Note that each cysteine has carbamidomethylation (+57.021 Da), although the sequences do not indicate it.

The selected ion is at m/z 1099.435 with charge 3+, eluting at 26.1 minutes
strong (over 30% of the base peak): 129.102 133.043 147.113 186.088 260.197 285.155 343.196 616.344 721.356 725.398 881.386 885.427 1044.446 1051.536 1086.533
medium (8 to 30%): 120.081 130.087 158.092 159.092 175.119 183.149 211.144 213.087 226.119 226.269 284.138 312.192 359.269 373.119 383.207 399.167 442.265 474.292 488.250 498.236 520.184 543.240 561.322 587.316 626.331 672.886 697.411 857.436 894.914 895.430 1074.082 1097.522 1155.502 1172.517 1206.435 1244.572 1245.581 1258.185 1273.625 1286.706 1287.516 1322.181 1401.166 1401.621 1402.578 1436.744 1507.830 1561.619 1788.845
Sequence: KVDPWVCPDFCCGNCNDQYCCSDVLK, probability 99%
Modifications: only the fixed ones
Explained intensity: 58%
Bond coverage: 17 of 25
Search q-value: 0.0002
Precursor neutral mass: 3295.283 Da
Labelled peaks:
725.40 b6
129.10 y1-H2O
881.39 y7
885.43 b7
1044.45 y8
147.11 y1
133.04 Imm-C(cam)
343.20 b3
260.20 y2
721.36 y6
284.14 PW internal
1287.52 y10
383.21 PWV internal
120.08 Imm-F
561.32 y5
1097.52 b9
498.24 VDPW internal
130.09 y1-NH3
211.14 b2-NH3
520.18 CPDF internal
626.33 b5
1172.52 y9
359.27 y3
399.17 DPW internal
373.12 CPD internal
1245.58 b10 13C
213.09 DP internal
474.29 y4
543.24 PWVC internal
1206.44 y19^2
857.44 a7
1244.57 b10
159.09 Imm-W
1561.62 y12

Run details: The protease used was trypsin. What were the spectra measured on? Orbitrap Exploris 480.